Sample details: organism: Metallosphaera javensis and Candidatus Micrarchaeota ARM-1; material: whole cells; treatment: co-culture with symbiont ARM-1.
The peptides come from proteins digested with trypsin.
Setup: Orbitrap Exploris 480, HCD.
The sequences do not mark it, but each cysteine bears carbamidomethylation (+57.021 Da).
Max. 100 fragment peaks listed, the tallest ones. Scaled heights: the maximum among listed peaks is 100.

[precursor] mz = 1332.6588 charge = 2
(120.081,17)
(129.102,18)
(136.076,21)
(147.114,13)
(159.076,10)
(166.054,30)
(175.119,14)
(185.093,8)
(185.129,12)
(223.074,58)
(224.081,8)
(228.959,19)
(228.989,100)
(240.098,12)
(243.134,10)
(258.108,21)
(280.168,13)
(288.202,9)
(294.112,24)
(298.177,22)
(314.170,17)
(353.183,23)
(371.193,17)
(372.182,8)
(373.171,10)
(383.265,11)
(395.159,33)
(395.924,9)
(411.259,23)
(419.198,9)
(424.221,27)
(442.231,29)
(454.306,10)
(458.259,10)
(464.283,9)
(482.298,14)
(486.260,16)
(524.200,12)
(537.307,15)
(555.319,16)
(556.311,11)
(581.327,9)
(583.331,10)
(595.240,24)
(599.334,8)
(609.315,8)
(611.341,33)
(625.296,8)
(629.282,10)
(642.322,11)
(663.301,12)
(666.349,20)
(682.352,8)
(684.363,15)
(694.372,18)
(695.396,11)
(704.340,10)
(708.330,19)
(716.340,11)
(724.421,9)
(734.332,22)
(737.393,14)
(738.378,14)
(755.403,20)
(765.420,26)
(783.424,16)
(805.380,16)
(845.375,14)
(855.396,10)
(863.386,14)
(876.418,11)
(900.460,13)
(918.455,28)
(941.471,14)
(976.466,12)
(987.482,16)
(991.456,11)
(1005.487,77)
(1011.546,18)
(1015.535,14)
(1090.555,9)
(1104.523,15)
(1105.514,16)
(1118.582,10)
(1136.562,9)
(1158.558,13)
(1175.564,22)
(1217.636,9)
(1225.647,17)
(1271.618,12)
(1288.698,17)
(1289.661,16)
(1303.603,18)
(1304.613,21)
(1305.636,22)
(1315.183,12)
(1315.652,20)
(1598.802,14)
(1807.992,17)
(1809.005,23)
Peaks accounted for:
y1 +M[Oxidation]	166.05
y2 +G	223.07
y3 +A	294.11
y4 +T	395.16
y5 +E	524.20
y6 +A	595.24
y7 +L	708.33
y10 +PSI	1005.49
y11 +I	1118.58
b2 +EQ	258.11
b3 +L	371.19
b4 +A	442.23
b5 +I	555.32
b6 +E	684.36
b7 +A	755.40
b8 +Y	918.46
b10 +AD	1104.52
b11 +A	1175.56
y2-CH4SO	159.08
y10-H2O	987.48
b2-H2O	240.10
b3-H2O	353.18
b4-H2O	424.22
b5-H2O	537.31
b6-H2O	666.35
b7-H2O	737.39
b7-NH3	738.38
b8-H2O	900.46
b12-NH3	1271.62
int. IPS-H2O	280.17
int. IPS	298.18
int. AIE	314.17
int. AETA	373.17
int. IPSI	411.26
int. PSILA	482.30
int. PSILAE	611.34
imm(Y)	136.08
Assignment: EQLAIEAYADALEEIPSILAETAGM[Oxidation]
ID confidence: probable, 90%
Mods: oxidation on M25; Theoretical neutral mass: 2663.2888 Da; Mass error: +5.4 ppm; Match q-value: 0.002; Neutral mass: 2663.303 Da; Specificity: one end was not made by the enzyme